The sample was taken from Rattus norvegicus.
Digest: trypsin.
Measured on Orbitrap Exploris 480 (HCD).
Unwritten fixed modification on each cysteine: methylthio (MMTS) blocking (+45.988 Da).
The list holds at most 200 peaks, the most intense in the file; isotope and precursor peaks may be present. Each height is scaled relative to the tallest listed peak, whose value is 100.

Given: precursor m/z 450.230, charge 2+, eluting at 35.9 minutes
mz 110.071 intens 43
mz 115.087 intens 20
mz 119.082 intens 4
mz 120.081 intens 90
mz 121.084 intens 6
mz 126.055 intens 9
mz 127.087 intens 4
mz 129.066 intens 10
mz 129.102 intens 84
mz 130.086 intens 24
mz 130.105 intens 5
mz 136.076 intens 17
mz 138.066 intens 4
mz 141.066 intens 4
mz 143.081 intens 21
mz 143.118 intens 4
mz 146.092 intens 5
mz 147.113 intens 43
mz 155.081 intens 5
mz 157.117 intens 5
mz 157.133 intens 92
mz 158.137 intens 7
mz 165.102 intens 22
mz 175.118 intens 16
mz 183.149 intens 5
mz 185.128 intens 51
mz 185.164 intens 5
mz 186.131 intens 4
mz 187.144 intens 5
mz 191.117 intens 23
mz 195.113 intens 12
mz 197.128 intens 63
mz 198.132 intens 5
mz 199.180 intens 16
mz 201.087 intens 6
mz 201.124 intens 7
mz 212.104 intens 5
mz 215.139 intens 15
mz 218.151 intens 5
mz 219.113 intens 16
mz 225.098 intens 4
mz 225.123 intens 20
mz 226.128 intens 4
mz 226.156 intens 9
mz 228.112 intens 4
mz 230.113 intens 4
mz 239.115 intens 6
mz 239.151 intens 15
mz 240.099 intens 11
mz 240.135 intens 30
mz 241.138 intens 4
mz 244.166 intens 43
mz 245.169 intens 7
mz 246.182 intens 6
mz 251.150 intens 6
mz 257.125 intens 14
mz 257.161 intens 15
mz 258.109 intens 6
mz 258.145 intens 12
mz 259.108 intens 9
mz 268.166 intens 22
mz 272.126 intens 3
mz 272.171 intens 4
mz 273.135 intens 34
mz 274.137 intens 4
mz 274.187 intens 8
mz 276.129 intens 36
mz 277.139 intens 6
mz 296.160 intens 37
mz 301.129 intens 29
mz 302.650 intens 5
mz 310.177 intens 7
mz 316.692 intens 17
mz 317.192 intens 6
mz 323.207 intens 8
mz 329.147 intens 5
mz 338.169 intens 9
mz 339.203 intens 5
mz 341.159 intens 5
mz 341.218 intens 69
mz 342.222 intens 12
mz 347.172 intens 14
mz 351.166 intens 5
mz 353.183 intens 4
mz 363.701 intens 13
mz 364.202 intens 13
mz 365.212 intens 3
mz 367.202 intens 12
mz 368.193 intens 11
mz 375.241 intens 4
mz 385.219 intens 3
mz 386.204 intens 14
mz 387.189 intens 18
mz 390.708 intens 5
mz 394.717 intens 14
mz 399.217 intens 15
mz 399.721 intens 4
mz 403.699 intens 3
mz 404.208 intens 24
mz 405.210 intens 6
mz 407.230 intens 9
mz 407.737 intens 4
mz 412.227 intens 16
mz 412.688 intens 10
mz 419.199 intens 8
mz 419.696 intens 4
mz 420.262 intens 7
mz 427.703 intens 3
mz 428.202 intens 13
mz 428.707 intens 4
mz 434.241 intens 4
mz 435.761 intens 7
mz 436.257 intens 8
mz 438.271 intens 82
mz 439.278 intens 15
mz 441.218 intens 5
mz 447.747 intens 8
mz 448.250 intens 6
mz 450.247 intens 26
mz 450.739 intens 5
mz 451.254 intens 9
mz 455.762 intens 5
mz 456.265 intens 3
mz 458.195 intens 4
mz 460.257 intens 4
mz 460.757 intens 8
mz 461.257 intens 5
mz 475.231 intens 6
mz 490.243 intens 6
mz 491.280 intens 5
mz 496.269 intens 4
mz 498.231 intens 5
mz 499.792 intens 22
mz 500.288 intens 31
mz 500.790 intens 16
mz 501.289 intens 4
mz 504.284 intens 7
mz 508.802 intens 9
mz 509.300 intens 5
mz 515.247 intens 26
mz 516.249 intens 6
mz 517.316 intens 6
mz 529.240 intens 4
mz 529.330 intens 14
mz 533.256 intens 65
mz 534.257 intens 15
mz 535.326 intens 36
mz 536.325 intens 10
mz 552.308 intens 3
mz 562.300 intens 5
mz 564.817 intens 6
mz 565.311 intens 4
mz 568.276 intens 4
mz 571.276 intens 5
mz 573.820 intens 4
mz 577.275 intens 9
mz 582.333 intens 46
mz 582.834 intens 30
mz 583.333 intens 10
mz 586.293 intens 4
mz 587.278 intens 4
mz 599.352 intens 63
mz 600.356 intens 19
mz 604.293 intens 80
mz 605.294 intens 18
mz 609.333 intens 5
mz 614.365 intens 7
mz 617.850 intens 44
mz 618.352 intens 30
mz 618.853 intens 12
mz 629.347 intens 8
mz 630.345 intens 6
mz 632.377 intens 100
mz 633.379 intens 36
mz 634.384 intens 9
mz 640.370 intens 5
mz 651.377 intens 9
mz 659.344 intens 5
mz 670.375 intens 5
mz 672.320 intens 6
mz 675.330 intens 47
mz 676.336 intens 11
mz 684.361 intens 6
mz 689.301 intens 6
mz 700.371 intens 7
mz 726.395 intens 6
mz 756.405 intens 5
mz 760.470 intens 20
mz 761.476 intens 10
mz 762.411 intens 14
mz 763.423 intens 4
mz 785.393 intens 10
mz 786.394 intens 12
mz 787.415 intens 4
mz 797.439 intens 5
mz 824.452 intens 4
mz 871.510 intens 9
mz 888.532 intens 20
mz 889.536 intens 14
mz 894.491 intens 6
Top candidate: [Gln->pyro-Glu]-QLAAEQEK - 99%
Mods: cyclisation to pyroglutamate on the N-terminus
Chemical formula: C38H62N10O15
Matched intensity: 23%
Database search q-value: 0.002
Observed mass: 898.445 Da
Matched peaks:
129.102: y1-18
130.086: y1-17
130.105: y1-18 13C
147.113: y1
197.128: a2
198.132: a2 13C
225.123: b2
226.128: b2 13C
258.145: y2-18
268.166: a3
272.126: internal AAE
296.160: b3
302.650: y5^2
329.147: internal AEQ
338.169: y6^2
339.203: a4
367.202: b4
386.204: y3-18
387.189: y3-17
441.218: precursor-18^2
515.247: y4-18
516.249: y4-18 13C
533.256: y4
534.257: y4 13C
604.293: y5
605.294: y5 13C
675.330: y6
676.336: y6 13C
Probably mixed in: LAFQQKPPPPPK (3+), giving b2 185.128, y2 244.166, y3 341.218, y4 438.271, b4 460.257, y5 535.326, y6 632.377, y7 760.470, y8 888.532